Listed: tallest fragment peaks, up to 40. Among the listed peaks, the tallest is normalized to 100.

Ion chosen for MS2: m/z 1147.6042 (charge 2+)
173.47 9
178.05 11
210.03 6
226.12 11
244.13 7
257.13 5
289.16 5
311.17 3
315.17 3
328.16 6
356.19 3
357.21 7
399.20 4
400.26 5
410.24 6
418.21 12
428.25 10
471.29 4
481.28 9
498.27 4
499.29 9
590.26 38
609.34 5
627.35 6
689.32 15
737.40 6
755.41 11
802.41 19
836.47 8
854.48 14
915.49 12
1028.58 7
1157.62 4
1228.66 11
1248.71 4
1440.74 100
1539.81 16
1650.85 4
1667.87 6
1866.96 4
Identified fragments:
m/z 289.16: y2
m/z 418.21: y3
m/z 590.26: y5
m/z 689.32: y6
m/z 802.41: y7
m/z 915.49: y8
m/z 1028.58: y9
m/z 1157.62: y10
m/z 1228.66: y11
m/z 1440.74: y13
m/z 1539.81: y14
m/z 1667.87: y15
m/z 1866.96: y17
m/z 244.13: b3
m/z 357.21: b4
m/z 428.25: b5
m/z 499.29: b6
m/z 627.35: b7
m/z 755.41: b8
m/z 854.48: b9
m/z 1650.85: y15-NH3
m/z 226.12: b3-H2O
m/z 410.24: b5-H2O
m/z 481.28: b6-H2O
m/z 609.34: b7-H2O
m/z 737.40: b8-H2O
m/z 836.47: b9-H2O
m/z 400.26: a5
m/z 471.29: a6
m/z 257.13: QQ internal
m/z 328.16: AQQ internal
m/z 356.19: QQV internal
m/z 399.20: AAQQ internal
Peptide call: GSVLAAQQVPDAEIILVGDENR (confidence 0.99)
Protein: Phosphate acyltransferase (plsX, Q1PYH2)

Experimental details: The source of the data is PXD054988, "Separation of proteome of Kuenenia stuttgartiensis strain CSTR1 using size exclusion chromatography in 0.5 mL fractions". The sample originates from Candidatus Kuenenia stuttgartensis. Experimental condition: run type: fraction series; strain: CSTR1; material: cell extract; extract: size exclusion fraction F3 (0.5 mL); fraction: F3. Protein cleavage by trypsin. Tandem mass spectra were obtained on Orbitrap Fusion by means of HCD fragmentation.